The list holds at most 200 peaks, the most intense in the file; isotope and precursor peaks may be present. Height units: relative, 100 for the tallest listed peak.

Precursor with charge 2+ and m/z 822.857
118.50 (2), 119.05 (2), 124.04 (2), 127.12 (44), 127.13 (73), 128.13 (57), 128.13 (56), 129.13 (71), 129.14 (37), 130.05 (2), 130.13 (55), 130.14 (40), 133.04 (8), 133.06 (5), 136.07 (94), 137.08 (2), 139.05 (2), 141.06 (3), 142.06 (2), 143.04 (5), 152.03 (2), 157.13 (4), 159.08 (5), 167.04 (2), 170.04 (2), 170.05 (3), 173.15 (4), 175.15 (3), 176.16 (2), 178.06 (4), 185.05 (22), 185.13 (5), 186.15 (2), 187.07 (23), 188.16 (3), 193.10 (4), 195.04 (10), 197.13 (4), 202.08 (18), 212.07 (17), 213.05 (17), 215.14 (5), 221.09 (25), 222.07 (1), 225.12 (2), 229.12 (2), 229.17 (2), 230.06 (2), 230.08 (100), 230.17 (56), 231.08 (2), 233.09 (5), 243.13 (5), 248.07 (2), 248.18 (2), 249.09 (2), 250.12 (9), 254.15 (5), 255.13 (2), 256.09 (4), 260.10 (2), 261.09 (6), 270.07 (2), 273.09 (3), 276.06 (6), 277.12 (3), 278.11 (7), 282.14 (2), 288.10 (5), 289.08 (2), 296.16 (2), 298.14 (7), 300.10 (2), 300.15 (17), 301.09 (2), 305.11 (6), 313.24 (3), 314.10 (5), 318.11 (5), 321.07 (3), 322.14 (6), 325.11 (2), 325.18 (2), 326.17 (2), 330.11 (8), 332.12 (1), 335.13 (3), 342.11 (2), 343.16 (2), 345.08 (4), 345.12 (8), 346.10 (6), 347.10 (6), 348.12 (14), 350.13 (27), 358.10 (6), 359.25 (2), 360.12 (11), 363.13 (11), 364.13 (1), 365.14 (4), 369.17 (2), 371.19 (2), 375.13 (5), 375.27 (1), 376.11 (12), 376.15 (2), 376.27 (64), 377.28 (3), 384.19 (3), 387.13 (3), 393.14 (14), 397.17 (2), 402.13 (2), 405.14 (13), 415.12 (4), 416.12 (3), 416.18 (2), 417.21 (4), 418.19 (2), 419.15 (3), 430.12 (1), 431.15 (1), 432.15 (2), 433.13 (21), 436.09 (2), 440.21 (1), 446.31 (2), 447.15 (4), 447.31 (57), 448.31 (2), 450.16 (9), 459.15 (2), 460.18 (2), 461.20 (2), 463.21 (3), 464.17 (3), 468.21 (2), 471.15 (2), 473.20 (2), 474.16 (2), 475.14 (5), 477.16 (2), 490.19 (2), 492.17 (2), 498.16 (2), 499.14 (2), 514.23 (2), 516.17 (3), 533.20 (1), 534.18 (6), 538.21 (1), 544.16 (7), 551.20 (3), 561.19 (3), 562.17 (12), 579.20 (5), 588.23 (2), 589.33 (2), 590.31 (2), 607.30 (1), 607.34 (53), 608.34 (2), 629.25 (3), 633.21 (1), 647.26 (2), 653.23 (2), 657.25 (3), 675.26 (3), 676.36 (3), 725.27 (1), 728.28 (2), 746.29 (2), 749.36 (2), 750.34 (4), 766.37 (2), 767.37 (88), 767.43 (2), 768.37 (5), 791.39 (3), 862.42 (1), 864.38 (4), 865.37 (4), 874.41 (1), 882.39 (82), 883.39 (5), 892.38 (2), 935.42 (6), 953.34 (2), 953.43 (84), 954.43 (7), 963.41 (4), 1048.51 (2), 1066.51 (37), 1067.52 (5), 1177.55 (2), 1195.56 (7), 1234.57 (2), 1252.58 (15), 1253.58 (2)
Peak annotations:
mz,ion
376.27,y1+
447.31,y2+
607.34,y3+
767.37,y4+
882.39,y5+
953.43,y6+
1066.51,y7+
1195.56,y8+
1252.58,y9+
230.08,b2+
393.14,b3+
450.16,b4+
579.20,b5+
359.25,y1-NH3+
589.33,y3-H2O+
590.31,y3-NH3+
749.36,y4-H2O+
750.34,y4-NH3+
864.38,y5-H2O+
865.37,y5-NH3+
935.42,y6-H2O+
1048.51,y7-H2O+
1177.55,y8-H2O+
1234.57,y9-H2O+
212.07,b2-H2O+
213.05,b2-NH3+
375.13,b3-H2O+
376.11,b3-NH3+
432.15,b4-H2O+
433.13,b4-NH3+
561.19,b5-H2O+
562.17,b5-NH3+
675.26,b6-NH3+
746.29,b7-NH3+
202.08,a2+
365.14,a3+
551.20,a5+
157.13,internal LA-CO
159.08,internal GE-CO
185.13,internal LA
187.07,internal GE
193.10,internal YG-CO
215.14,internal EL-CO
221.09,internal YG
225.12,internal EL-H2O
243.13,internal EL
248.07,internal DC[+57.0215]-CO
250.12,internal NY-CO
276.06,internal DC[+57.0215]
278.11,internal NY
282.14,internal GEL-H2O
300.15,internal GEL
321.07,internal C[+57.0215]C[+57.0215]
332.12,internal YGE-H2O
335.13,internal NYG
347.10,internal ADC[+57.0215]
350.13,internal YGE
371.19,internal GELA
436.09,internal DC[+57.0215]C[+57.0215]
460.18,internal LADC[+57.0215]
463.21,internal YGEL
464.17,internal NYGE
133.04,imm C(cam)
136.07,imm Y
230.17,tag ion
127.12,tag reporter
127.13,tag reporter
128.13,tag reporter
128.13,tag reporter
129.13,tag reporter
129.14,tag reporter
130.13,tag reporter
130.14,tag reporter
137.08,imm Y isotope
231.08,b2+ isotope
377.28,y1+ isotope
448.31,y2+ isotope
608.34,y3+ isotope
768.37,y4+ isotope
883.39,y5+ isotope
954.43,y6+ isotope
1067.52,y7+ isotope
1253.58,y9+ isotope
Putative peptide: DNYGELADC[+57.0215]C[+57.0215]AK[+229.1629] (confidence 99%)
Modified residues: carbamidomethylation on C9, carbamidomethylation on C10 and a TMT 6/10/11-plex tag on K12 | Formula: C64[13C]4H106N17[15N]O25S2 | Theoretical neutral mass: 1643.7122 Da | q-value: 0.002 | Neutral mass: 1643.699 Da

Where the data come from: enzyme=trypsin. Fragmentation by HCD.